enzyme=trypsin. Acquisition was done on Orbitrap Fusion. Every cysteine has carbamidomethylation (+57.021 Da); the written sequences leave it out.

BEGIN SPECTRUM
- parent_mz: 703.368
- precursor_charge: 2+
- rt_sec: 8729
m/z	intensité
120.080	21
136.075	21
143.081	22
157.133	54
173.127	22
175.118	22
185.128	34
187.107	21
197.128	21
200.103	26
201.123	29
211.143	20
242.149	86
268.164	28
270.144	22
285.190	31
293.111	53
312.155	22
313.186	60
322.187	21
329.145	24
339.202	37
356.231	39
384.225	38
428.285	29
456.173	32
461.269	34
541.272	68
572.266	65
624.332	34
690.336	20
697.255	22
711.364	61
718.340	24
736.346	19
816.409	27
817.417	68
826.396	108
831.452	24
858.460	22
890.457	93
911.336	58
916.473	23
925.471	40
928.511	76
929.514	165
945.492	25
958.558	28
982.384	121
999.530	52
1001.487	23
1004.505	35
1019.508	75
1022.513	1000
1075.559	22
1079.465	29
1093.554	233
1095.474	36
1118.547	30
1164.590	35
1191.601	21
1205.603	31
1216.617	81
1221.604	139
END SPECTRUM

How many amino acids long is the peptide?
15 amino acid residues.

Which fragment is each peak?
y5 = 461.269, y6 +Y = 624.332, y7 +S = 711.364, y8 +D = 826.396, y9 +V = 925.471, y10 +P = 1022.513, y11 +A = 1093.554, y12 +A = 1164.590, y13 +G = 1221.604, b2 +AL = 185.128, b3 +G = 242.149, b4 +A = 313.186, b5 +A = 384.225, y10-H2O = 1004.505, y11-H2O = 1075.559, a2 = 157.133, a4 = 285.190, a5 = 356.231, int. AA = 143.081, int. PV = 197.128, int. GAA = 200.103, int. APV = 268.164, int. PVD = 312.155, int. AAPV = 339.202, imm(Y) = 136.075

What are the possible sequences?
ALGAAPVDSYGVGTK, 0.99

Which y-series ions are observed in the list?
y5, y6, y7, y8, y9, y10, y11, y12 and y13.